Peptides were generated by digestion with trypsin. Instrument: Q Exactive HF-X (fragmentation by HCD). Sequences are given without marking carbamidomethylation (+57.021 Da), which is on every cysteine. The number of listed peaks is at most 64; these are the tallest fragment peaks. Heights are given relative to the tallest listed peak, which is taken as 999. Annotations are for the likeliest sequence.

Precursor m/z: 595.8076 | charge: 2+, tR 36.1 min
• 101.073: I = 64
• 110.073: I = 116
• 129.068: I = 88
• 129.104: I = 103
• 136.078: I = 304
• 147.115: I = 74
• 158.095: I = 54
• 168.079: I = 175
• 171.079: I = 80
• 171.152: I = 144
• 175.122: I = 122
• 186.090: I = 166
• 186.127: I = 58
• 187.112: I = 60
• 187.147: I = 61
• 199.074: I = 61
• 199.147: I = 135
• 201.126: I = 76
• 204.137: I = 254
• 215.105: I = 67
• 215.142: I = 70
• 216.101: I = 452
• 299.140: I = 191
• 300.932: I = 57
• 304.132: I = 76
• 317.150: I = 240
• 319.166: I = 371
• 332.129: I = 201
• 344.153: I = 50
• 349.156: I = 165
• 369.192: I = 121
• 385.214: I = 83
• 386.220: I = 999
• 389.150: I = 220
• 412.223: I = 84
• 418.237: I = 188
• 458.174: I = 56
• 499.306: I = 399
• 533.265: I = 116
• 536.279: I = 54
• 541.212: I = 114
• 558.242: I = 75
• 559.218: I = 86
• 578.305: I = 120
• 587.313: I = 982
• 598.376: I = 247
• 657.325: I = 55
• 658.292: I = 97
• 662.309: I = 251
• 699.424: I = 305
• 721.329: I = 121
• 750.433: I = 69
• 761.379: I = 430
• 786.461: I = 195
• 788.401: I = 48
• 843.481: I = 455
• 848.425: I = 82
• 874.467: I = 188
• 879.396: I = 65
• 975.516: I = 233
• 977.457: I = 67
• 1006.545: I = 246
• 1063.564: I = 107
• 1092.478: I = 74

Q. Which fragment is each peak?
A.
147.115,y1+ +K
204.137,y2+ +G
319.166,y3+ +N[Deamidated]
418.237,y4+ +V
533.265,y5+ +D
662.309,y6+ +E
761.379,y7+ +V
874.467,y8+ +L
975.516,y9+ +T
216.101,b2+ +TN
317.150,b3+ +T
129.104,y1-H2O+
186.127,y2-H2O+
187.112,y2-NH3+
536.279,y10-H2O++
199.074,b2-NH3+
299.140,b3-H2O+
412.223,b4-H2O+
344.153,int VED

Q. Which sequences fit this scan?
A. TNTLVEDVN[Deamidated]GK
Est. probability: 99%